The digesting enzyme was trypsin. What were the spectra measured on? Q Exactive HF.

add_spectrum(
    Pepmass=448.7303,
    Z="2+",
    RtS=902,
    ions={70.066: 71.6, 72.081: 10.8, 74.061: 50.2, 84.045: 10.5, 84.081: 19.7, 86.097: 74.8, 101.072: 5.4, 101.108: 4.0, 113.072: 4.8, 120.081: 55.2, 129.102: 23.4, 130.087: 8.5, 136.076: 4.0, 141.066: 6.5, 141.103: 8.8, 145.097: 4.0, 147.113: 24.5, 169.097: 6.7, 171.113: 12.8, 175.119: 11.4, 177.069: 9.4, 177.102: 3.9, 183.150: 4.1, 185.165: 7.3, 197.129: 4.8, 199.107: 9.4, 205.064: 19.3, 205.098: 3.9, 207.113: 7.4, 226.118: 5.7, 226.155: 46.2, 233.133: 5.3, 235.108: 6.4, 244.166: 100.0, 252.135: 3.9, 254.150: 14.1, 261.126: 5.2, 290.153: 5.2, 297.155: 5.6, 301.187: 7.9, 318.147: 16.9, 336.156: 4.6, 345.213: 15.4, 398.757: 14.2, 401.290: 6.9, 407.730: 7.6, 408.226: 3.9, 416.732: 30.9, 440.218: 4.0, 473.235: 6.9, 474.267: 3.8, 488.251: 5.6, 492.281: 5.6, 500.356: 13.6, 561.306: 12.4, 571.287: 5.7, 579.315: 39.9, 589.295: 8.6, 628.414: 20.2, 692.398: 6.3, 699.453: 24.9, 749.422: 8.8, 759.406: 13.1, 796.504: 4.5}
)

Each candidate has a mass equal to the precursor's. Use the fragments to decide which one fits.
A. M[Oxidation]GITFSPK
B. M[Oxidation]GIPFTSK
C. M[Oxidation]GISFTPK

C

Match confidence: firm
Peak assignments: imm P at 70.066, imm T at 74.061, imm K-NH3 at 84.081, imm L/I at 86.097, imm K at 101.108, imm F at 120.081, y1-H2O+ at 129.102, y1-NH3+ at 130.087, b2-CH4SO+ at 141.066, y1+ at 147.113, GI internal at 171.113, a2+ at 177.069, TP internal at 199.107, b2+ at 205.064, SF-CO internal at 207.113, y2-H2O+ at 226.155, SF internal at 235.108, y2+ at 244.166, b3-CH4SO+ at 254.150, a3+ at 290.153, b3+ at 318.147, SFT internal at 336.156, y3+ at 345.213, parent-CH4SO++ at 416.732, parent-NH3++ at 440.218, y4-H2O+ at 474.267, b5-CH4SO+ at 488.251, y4+ at 492.281, y5-H2O+ at 561.306, y5+ at 579.315, b6-CH4SO+ at 589.295, y6+ at 692.398, y7+ at 749.422